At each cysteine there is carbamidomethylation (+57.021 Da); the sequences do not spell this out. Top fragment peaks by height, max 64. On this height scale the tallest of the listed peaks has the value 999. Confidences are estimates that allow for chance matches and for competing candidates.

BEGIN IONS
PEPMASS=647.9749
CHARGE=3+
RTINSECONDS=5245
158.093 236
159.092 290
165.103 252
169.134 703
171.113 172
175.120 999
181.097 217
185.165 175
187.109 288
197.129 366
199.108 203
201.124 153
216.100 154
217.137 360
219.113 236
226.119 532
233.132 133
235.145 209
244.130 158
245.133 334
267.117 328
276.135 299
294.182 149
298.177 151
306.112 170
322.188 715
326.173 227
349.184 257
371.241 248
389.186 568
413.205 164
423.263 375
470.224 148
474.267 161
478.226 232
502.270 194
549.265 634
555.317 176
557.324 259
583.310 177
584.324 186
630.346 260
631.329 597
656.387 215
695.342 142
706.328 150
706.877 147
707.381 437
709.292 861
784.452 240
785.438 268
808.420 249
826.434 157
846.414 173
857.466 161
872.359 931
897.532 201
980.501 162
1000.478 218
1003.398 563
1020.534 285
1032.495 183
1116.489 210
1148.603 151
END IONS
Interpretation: AATPVTDGIIMYCAESSR, probability 0.99
Formula: C81H132N22O29S2
Calculated mass: 1940.8972 Da
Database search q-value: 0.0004
Precursor neutral mass: 1940.903 Da
Labelled peaks:
y1-NH3+ 158.09
y1+ 175.12
b3-H2O+ 226.12
b3+ 244.13
TPV internal 298.18
y3+ 349.18
PVTD internal 413.21
PVTDG internal 470.22
y4+ 478.23
y5+ 549.27
PVTDGI internal 583.31
b8-H2O+ 695.34
y6+ 709.29
b9-H2O+ 808.42
b9+ 826.43
y7+ 872.36
y8+ 1003.40
y9+ 1116.49

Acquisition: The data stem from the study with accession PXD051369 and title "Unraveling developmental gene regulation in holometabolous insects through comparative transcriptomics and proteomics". Derived from Bombyx mori. Experimental condition: material: whole animal; time: pupa, day 3 post-pupation; stage: pupa. Digestion enzyme: trypsin. Acquisition: HCD on Orbitrap Exploris 480.